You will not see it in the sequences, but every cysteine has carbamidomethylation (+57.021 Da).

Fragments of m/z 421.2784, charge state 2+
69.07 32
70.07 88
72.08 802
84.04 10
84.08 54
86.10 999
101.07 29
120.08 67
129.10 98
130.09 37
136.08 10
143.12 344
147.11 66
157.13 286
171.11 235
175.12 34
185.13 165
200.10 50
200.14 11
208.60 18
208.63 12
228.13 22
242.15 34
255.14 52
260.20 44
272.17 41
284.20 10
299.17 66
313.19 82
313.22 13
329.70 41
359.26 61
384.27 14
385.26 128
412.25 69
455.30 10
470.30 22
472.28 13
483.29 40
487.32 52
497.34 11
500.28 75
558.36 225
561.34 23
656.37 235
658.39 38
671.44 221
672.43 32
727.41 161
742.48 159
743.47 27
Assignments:
72.08,V immonium
84.04,Q-17 immonium
84.08,K-17 immonium
86.10,L/I immonium
101.07,Q immonium
129.10,y(1)-18
130.09,y(1)-17
143.12,a(2)
147.11,y(1)
157.13,int. AI-28
171.11,b(2)
185.13,int. AI
200.10,int. AQ
200.14,int. QV-28
228.13,int. QV
260.20,y(2)
284.20,b(3)
299.17,int. AQV
313.19,int. IAQ
359.26,y(3)
412.25,int. IAQV
455.30,a(5)
470.30,y(4)-17
483.29,b(5)
487.32,y(4)
558.36,y(5)
671.44,y(6)
742.48,y(7)
Peptide call: VAIAQVLK, probability 99%
Formula: C39H72N10O10 | Precursor mass error: -1.2 ppm | Bond coverage: 7 of 7 | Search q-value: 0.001 | Neutral mass: 840.542 Da | Order not fixed by the main ion series: none

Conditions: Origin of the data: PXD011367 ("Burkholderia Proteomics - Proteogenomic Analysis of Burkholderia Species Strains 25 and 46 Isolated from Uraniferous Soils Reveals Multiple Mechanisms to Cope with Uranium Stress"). Organism(s): Burkholderia sp. H5.7(2011). The sample: strain: SRS-46; genome: SAMN08567954; material: cells; treatment: uranyl nitrate; dose: 1000 µM uranium; time: 1 day; medium: 4 M medium with 0.04% yeast extract. Digestion protease: trypsin. What were the spectra measured on? Q Exactive.